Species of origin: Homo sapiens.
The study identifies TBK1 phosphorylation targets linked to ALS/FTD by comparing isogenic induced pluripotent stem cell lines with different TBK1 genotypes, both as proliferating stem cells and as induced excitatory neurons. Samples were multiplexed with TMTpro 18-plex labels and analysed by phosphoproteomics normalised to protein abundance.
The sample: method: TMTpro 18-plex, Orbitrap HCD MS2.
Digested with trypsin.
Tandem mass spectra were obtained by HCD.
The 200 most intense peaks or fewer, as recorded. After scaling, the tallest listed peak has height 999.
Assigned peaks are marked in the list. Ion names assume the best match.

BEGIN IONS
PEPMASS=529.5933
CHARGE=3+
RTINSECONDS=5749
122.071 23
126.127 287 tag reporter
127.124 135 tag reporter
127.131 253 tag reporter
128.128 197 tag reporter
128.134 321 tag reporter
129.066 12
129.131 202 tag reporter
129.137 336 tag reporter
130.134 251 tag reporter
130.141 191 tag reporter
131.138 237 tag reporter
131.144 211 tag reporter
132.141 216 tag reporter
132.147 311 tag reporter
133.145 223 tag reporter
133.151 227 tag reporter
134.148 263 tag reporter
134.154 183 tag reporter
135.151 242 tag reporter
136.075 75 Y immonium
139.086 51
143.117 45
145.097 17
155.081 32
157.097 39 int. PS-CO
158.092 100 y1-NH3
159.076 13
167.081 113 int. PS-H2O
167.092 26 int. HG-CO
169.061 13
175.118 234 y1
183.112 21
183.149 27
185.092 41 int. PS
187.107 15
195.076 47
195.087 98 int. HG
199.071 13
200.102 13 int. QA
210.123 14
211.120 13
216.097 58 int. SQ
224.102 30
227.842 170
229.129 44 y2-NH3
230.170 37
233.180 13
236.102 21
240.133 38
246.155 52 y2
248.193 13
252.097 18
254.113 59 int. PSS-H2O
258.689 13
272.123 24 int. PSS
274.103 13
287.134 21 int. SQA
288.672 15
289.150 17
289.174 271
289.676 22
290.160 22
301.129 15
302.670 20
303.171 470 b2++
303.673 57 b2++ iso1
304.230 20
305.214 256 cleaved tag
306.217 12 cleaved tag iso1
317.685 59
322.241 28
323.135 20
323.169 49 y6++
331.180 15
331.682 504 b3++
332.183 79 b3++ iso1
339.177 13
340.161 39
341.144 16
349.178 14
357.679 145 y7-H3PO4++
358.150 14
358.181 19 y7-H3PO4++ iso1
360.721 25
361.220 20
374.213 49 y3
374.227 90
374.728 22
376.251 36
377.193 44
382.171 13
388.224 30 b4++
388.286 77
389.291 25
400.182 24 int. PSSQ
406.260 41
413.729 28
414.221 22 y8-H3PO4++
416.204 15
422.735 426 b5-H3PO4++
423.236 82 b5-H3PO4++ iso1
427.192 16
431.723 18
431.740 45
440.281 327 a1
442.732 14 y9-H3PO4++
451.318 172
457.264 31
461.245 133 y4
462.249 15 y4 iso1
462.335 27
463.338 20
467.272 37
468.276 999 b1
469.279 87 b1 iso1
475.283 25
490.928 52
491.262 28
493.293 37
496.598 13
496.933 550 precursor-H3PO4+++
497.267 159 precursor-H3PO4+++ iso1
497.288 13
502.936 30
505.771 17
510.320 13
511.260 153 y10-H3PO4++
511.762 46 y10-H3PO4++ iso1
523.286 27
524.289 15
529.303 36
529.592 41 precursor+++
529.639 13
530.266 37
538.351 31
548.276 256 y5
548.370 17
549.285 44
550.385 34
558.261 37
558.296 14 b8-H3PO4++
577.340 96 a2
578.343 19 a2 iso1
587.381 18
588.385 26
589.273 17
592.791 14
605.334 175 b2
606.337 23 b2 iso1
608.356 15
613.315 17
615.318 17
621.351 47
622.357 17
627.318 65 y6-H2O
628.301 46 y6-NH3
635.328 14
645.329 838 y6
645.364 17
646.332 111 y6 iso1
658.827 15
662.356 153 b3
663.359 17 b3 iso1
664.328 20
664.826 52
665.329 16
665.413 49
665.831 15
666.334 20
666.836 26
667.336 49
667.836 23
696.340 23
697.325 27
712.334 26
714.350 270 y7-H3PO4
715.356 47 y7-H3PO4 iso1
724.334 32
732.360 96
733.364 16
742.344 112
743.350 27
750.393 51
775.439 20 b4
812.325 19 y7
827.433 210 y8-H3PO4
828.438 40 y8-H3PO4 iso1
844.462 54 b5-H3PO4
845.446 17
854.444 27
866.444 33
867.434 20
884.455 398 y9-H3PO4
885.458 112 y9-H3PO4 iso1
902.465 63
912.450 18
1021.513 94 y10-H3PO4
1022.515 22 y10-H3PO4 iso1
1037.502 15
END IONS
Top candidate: (tmtpro)-YHGLS(ph)PSSQAR
Confidence: firm
Chemical formula: C59[13C]7H105N18[15N]2O23P
Precursor mass error: +0.4 ppm
Matched intensity: 78%
Protein: ATP-dependent DNA helicase Q4 (RECQL4, O94761)
Protein positions: 319-329
Further peaks fit a co-eluting peptide: (tmtpro)-TSQETADVK(tmtpro) (3+), giving y1 451.318, b2 493.293, y2 550.385, b3 621.351, y3 665.413, b4 750.393, b7 1037.502